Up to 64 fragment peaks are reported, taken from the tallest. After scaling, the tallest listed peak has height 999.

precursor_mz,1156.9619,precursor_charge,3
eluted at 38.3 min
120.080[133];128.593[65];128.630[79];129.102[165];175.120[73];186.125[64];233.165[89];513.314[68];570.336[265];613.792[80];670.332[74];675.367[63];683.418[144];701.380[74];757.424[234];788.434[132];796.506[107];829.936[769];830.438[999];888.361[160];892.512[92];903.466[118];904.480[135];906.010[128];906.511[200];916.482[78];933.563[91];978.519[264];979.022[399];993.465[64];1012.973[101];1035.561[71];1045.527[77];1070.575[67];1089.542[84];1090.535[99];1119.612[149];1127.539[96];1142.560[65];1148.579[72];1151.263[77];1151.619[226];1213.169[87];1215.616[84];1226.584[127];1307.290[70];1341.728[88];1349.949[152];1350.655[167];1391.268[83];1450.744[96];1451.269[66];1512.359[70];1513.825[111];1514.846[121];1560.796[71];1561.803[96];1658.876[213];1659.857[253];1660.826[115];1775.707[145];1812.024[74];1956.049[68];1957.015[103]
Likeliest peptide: IFGENKVQEGLGKIPSLPPDTEWHLIGPLQR
Assignment confidence: 90%
Lower-ranked matches: nothing close
Calculated monoisotopic mass: 3467.8565 Da; Precursor mass error: +2.1 ppm; Share of listed intensity explained: 55%; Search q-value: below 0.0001; Protein match: Pyridoxal phosphate homeostasis protein (Amuc_1763, B2UMM5); Position in protein: 52-82; Species: Akkermansia muciniphila
Assigned peaks: {"immonium F": 120.080, "y1": 175.120, "a2": 233.165, "y4": 513.314, "y5": 570.336, "y11^2": 675.367, "y6": 683.418, "b14^2": 757.424, "b7": 788.434, "y7": 796.506, "y14^2": 829.936, "y14^2 iso1": 830.438, "b17^2": 906.010, "b17^2 iso1": 906.511, "b8": 916.482, "y8": 933.563, "y17^2": 978.519, "y17^2 iso1": 979.022, "b9": 1045.527, "parent-17^3": 1151.263, "b11": 1215.616, "b14": 1513.825, "y13": 1561.803, "y14": 1658.876, "y17": 1956.049}

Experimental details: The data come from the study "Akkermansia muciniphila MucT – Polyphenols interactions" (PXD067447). The analysed material came from Akkermansia muciniphila ATCC BAA-835. Digestion of the proteins employed trypsin. Fragment spectra were generated by HCD and measured on Orbitrap Exploris 480.